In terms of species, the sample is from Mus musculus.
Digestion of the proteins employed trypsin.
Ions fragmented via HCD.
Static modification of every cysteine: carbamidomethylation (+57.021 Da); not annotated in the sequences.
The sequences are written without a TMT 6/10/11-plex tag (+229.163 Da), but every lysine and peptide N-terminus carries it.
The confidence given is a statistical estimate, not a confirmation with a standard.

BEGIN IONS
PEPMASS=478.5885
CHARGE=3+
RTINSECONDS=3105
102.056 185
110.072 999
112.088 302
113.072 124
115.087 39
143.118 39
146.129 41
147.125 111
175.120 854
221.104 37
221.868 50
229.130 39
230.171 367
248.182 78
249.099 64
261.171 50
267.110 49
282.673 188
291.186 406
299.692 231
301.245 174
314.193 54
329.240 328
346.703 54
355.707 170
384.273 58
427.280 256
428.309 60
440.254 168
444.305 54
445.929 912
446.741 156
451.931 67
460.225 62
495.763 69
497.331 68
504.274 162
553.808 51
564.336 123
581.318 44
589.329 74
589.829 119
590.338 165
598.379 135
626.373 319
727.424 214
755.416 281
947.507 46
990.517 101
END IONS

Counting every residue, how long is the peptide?
Length: 9 residues.

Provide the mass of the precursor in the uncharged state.
It comes to 1432.744 Da, via (m/z − 1.00728) × 3.

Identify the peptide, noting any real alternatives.
VVS(ph)EEHLRR (prob. 99%)

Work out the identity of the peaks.
102.056 Imm-E
110.072 Imm-H
112.088 Imm-R-NH3
175.120 y1
230.171 tag ion
249.099 internal EH-H2O
267.110 internal EH
282.673 y4-NH3++
291.186 y4++
301.245 a1
314.193 y2-NH3
329.240 b1
346.703 y5-H2O++
355.707 y5++
427.280 y3-NH3
428.309 b2
444.305 y3
445.929 precursor-H3PO4+++
446.741 b6-H3PO4++
497.331 b3-H3PO4
504.274 y8-H3PO4++
564.336 y4-NH3
626.373 b4-H3PO4
755.416 b5-H3PO4